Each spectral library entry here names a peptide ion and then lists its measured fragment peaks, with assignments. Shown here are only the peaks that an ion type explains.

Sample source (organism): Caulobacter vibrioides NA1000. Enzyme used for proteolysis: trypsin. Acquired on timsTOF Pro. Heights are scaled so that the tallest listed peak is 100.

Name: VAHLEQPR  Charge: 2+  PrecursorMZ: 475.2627
- 223.156 (rel. 4) (int. HL-CO)
- 251.148 (rel. 3) (int. HL)
- 272.173 (rel. 2) (y2)
- 280.173 (rel. 3) (a3)
- 290.159 (rel. 4) (b3-H2O)
- 308.169 (rel. 5) (b3)
- 400.230 (rel. 2) (y3)
- 421.252 (rel. 4) (b4)
- 508.251 (rel. 6) (int. HLEQ)
- 529.270 (rel. 40) (y4)
- 550.299 (rel. 3) (b5)
- 642.356 (rel. 91) (y5)
- 678.349 (rel. 2) (b6)
- 779.414 (rel. 100) (y6)
- 850.444 (rel. 34) (y7)
- 949.513 (rel. 34) (p)
Chance of being right: 0.99

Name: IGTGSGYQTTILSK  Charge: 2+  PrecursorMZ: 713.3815
- 234.143 (rel. 2) (y2)
- 347.227 (rel. 25) (y3)
- 393.175 (rel. 2) (int. YQT)
- 398.200 (rel. 4) (b5-H2O)
- 429.270 (rel. 2) (int. TTIL)
- 455.225 (rel. 3) (b6-H2O)
- 460.309 (rel. 9) (y4)
- 540.775 (rel. 4) (y10-NH3^2)
- 561.355 (rel. 6) (y5)
- 568.805 (rel. 2) (y11-H2O^2)
- 628.324 (rel. 14) (y12^2)
- 647.835 (rel. 5) (y13-H2O^2)
- 648.323 (rel. 4) (y13-NH3^2)
- 656.836 (rel. 8) (y13^2)
- 662.412 (rel. 10) (y6)
- 773.436 (rel. 4) (y7-NH3)
- 790.468 (rel. 14) (y7)
- 948.446 (rel. 2) (b10-H2O)
- 953.537 (rel. 5) (y8)
- 1010.552 (rel. 10) (y9)
- 1061.521 (rel. 2) (b11-H2O)
- 1079.538 (rel. 4) (b11)
- 1097.581 (rel. 5) (y10)
- 1098.586 (rel. 6) (y10+i)
- 1154.602 (rel. 7) (y11)
- 1237.637 (rel. 18) (y12-H2O)
- 1255.653 (rel. 3) (y12)
- 1312.667 (rel. 24) (y13)
- 1425.753 (rel. 100) (p)
Chance of being right: 0.99

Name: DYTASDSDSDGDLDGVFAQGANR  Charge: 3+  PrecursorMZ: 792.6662
- 273.141 (rel. 5) (y5^2)
- 360.197 (rel. 6) (y3)
- 362.133 (rel. 7) (b3-H2O)
- 380.141 (rel. 24) (b3)
- 417.217 (rel. 27) (y4)
- 433.165 (rel. 18) (b4-H2O)
- 451.181 (rel. 7) (b4)
- 528.248 (rel. 5) (y5-NH3)
- 545.279 (rel. 41) (y5)
- 616.314 (rel. 25) (y6)
- 635.225 (rel. 9) (b6-H2O)
- 740.278 (rel. 19) (b7)
- 763.385 (rel. 100) (y7)
- 862.458 (rel. 6) (y8)
- 919.464 (rel. 10) (y9)
- 1034.500 (rel. 10) (y10)
- 1229.398 (rel. 13) (b12)
Chance of being right: 0.99